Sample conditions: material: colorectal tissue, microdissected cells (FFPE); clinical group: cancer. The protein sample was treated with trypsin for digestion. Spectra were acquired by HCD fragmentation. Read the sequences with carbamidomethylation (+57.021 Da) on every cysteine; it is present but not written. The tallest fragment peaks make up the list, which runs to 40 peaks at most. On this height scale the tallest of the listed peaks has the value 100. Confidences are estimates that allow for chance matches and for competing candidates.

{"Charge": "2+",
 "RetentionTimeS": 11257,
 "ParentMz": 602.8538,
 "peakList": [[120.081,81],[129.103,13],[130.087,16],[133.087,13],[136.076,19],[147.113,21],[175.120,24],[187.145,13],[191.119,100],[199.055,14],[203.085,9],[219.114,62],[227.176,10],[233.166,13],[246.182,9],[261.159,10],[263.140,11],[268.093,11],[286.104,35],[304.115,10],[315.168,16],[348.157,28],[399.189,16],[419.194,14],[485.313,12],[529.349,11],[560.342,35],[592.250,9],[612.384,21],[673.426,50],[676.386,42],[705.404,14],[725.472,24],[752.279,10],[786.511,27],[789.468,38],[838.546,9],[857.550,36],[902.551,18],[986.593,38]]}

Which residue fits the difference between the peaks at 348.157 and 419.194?
A difference of 71.037 is observed; it matches alanine (A), residue mass 71.037.

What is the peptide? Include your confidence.
* AFEALLSNIVK, probability 0.99

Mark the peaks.
ion	m/z
imm. F	120.081
y_1-H2O+	129.103
y_1-NH3+	130.087
y_1+	147.113
a_2+	191.119
b_2+	219.114
internal LL	227.176
y_2+	246.182
internal LSN	315.168
b_3+	348.157
b_4+	419.194
y_5+	560.342
y_6+	673.426
y_7+	786.511
y_8+	857.550
y_9+	986.593

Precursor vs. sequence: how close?
Against the calculated m/z of 602.8504, the error is +5.6 ppm.

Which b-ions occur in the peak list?
b2, b3 and b4.

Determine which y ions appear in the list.
y1, y2, y5, y6, y7, y8 and y9.